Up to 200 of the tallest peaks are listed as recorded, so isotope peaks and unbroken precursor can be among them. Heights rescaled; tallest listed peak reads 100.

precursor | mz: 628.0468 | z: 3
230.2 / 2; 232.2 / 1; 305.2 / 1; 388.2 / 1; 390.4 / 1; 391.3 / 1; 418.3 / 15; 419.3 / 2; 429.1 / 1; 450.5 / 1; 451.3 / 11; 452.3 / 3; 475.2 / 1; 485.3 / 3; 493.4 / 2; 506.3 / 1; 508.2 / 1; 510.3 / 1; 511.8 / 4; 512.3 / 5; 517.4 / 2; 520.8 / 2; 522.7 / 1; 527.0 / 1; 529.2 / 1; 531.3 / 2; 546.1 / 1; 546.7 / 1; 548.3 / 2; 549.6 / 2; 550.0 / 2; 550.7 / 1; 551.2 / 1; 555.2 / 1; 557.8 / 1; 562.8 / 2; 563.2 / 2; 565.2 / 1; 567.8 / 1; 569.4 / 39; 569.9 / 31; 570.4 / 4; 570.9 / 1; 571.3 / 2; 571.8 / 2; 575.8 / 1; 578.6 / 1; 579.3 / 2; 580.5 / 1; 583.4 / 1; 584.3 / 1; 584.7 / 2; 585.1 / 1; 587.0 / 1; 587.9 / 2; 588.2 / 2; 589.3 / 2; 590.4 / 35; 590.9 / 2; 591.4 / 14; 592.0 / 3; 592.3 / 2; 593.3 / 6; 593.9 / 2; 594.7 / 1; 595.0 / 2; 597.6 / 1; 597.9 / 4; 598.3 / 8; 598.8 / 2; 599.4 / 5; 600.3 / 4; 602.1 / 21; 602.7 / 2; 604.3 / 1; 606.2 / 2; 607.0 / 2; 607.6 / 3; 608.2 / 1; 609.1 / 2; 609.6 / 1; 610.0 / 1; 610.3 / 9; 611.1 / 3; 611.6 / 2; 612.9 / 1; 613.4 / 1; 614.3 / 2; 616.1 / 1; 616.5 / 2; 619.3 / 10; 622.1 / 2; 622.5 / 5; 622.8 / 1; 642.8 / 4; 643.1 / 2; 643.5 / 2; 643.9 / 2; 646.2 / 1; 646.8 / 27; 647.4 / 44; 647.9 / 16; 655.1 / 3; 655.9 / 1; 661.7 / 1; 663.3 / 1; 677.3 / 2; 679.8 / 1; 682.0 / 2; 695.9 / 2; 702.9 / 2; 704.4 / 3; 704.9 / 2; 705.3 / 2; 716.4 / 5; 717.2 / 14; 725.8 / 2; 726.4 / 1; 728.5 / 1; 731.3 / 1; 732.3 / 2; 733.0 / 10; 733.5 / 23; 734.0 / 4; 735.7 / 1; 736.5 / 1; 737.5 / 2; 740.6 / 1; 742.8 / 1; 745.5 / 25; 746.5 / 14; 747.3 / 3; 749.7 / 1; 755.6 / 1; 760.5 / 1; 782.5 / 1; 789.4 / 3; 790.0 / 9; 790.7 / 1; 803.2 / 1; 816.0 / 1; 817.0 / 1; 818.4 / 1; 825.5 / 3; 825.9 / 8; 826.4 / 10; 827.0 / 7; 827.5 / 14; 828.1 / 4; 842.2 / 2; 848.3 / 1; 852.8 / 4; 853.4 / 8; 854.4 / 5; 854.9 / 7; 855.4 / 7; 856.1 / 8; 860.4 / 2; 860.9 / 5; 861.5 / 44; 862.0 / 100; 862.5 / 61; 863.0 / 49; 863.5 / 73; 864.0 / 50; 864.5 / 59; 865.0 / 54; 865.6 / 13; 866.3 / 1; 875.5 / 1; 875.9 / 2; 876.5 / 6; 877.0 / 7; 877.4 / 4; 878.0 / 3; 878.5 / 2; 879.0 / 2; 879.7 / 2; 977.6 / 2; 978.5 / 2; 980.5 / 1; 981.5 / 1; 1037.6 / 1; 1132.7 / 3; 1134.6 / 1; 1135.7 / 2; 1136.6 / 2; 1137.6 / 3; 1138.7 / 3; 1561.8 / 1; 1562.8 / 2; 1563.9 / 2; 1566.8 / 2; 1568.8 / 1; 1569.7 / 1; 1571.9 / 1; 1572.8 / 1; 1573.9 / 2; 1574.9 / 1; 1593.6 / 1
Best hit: (tmtpro)-IGDK(tmtpro)DFFK(tmtpro)
Posterior probability: 0.90
Modified residues: a TMTpro tag on the N-terminus, a TMTpro tag on K4 and a TMTpro tag on K8
Formula: C70[13C]21H143N13[15N]6O22
Matched intensity: 18%
Bonds covered: 7 of 7
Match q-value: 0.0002
Observed mass: 1881.119 Da
Residues whose order the peaks leave open: none
Ion assignments: 647.4 y5++, 569.4 b5++, 590.4 b3, 745.5 y3, 418.3 b1, 746.5 y3 M+1, 451.3 y1, 733.0 y7++, 598.3 y2, 716.4 b7++, 511.8 b4++, 1137.6 b5, 452.3 y1 M+1, 704.4 y6++, 419.3 b1 M+1, 860.4 y4

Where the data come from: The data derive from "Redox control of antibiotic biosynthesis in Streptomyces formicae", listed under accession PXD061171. The sample under study is from Streptomyces formicae. Sample details: material: whole-cell biomass; medium: SFM agar; time: 5 days growth. Proteolytic enzyme: trypsin. MS instrument: Orbitrap Eclipse | fragmentation: CID. Expect fragment mass errors of up to 0.5 m/z.